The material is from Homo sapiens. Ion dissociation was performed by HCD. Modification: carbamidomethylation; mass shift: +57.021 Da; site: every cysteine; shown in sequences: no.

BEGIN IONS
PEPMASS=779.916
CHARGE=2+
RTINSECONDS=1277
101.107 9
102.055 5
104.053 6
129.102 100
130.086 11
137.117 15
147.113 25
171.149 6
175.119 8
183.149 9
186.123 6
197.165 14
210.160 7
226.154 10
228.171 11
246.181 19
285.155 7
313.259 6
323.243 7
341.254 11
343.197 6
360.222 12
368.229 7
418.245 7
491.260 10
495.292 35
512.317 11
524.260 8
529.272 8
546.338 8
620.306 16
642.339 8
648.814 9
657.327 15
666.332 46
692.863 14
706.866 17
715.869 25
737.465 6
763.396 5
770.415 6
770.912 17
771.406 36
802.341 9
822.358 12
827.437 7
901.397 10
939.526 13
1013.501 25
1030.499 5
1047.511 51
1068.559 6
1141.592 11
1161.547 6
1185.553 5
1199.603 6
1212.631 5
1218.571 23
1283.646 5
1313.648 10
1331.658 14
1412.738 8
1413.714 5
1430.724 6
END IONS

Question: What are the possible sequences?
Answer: KVLGNPKSDEMNVK, 0.99

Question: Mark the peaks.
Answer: 147.113: y(1), 246.181: y(2), 360.222: y(3), 491.260: y(4), 620.306: y(5), 822.358: y(7), 1047.511: y(9), 524.260: y(9)++, 1161.547: y(10), 1218.571: y(11), 1331.658: y(12), 666.332: y(12)++, 1430.724: y(13), 715.869: y(13)++, 228.171: b(2), 341.254: b(3), 512.317: b(5), 737.465: b(7), 939.526: b(9), 1068.559: b(10), 1199.603: b(11), 1313.648: b(12), 657.327: b(12)++, 706.866: b(13)++, 129.102: y(1)-H2O, 130.086: y(1)-NH3, 343.197: y(3)-NH3, 1413.714: y(13)-NH3, 210.160: b(2)-H2O, 323.243: b(3)-H2O, 495.292: b(5)-NH3, 648.814: b(12)-NH3++, 101.107: a(1), 313.259: a(3), 770.912: prec-H2O++, 771.406: prec-NH3++, 226.154: internal PK, 285.155: internal LGN, 102.055: immonium E, 104.053: immonium M

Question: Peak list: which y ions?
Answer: y1, y2, y3, y4, y5, y7, y9, y10, y11, y12 and y13.

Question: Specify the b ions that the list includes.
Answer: b2, b3, b5, b7, b9, b10, b11, b12 and b13.